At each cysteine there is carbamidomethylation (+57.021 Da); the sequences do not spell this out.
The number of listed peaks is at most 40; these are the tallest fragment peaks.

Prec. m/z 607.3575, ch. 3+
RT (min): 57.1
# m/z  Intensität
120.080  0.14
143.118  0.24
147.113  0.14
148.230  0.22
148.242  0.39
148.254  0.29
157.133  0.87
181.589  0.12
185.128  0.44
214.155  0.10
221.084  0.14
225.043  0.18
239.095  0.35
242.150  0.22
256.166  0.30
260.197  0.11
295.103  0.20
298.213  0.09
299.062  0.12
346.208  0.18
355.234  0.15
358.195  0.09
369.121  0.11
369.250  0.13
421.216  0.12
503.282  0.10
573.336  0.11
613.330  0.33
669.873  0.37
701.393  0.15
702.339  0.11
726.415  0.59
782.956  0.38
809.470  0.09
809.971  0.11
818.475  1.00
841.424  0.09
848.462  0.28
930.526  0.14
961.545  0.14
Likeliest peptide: AIAIIIGTHGTAAEQLLK
Reliability: probable
Modifications: none; Elemental formula: C82H142N22O24; Mass error: -3.3 ppm; Matched intensity: 59%; Bond coverage: 8 of 17; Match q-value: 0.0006; Measured neutral mass: 1819.051 Da
Labelled peaks:
- 147.113: y(1)
- 157.133: a(2)
- 185.128: b(2)
- 214.155: int QL-CO
- 242.150: int QL
- 256.166: b(3)
- 260.197: y(2)
- 298.213: int IAI
- 355.234: int QLL
- 369.250: b(4)
- 613.330: y(12)^2
- 669.873: y(13)^2
- 726.415: y(14)^2
- 782.956: y(15)^2
- 809.470: y(16)-H2O^2
- 809.971: y(16)-H2O^2 M+1
- 818.475: y(16)^2
- 930.526: y(9)

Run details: The digesting enzyme was trypsin. Instrument for these spectra: Orbitrap Eclipse.